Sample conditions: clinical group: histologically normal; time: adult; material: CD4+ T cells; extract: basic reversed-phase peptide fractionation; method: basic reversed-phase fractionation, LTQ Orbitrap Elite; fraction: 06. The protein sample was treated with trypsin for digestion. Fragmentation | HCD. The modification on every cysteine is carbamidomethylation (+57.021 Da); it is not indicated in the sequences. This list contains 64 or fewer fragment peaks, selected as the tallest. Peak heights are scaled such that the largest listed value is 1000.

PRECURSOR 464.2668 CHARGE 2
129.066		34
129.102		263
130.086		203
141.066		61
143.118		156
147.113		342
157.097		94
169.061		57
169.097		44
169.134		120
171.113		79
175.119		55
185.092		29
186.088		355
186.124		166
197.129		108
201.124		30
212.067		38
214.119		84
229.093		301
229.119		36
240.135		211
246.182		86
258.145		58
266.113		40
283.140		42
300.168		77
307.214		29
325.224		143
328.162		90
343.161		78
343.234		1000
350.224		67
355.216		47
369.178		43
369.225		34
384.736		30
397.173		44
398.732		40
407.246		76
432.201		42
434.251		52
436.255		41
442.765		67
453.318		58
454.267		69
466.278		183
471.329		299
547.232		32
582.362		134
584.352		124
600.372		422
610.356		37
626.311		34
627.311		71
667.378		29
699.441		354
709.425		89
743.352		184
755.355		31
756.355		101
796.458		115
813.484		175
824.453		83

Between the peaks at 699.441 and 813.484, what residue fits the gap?
For a gap of 114.043, the match is asparagine (N), with residue mass 114.043.

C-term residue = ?
Lysine, K.

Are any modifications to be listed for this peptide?
Yes, report carbamylation on the N-terminus.

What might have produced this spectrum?
#1 [Carbamyl]-ANVEKPVK [0.99]

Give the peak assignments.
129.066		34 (?)
129.102		263 (y1-H2O)
130.086		203 (y1-NH3)
141.066		61 (?)
143.118		156 (?)
147.113		342 (y1)
157.097		94 (?)
169.061		57 (?)
169.097		44 (?)
169.134		120 (PV-CO internal)
171.113		79 (?)
175.119		55 (?)
185.092		29 (?)
186.088		355 (?)
186.124		166 (NV-CO internal)
197.129		108 (PV internal)
201.124		30 (VE-CO internal)
212.067		38 (b2-NH3)
214.119		84 (NV internal)
229.093		301 (b2)
229.119		36 (VE internal)
240.135		211 (EK-H2O internal)
246.182		86 (y2)
258.145		58 (EK internal)
266.113		40 (?)
283.140		42 (?)
300.168		77 (a3)
307.214		29 (?)
325.224		143 (y3-H2O)
328.162		90 (b3)
343.161		78 (NVE internal)
343.234		1000 (y3)
350.224		67 (y6++)
355.216		47 (?)
369.178		43 (?)
369.225		34 (?)
384.736		30 (?)
397.173		44 (?)
398.732		40 (y7-NH3++)
407.246		76 (y7++)
432.201		42 (?)
434.251		52 (?)
436.255		41 (?)
442.765		67 (?)
453.318		58 (y4-H2O)
454.267		69 (VEKP internal)
466.278		183 (?)
471.329		299 (y4)
547.232		32 (?)
582.362		134 (y5-H2O)
584.352		124 (?)
600.372		422 (y5)
610.356		37 (?)
626.311		34 (?)
627.311		71 (?)
667.378		29 (?)
699.441		354 (y6)
709.425		89 (?)
743.352		184 (?)
755.355		31 (?)
756.355		101 (?)
796.458		115 (y7-NH3)
813.484		175 (y7)
824.453		83 (?)

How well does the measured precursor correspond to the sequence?
The calculated m/z is 464.2665, so the error is +0.6 ppm.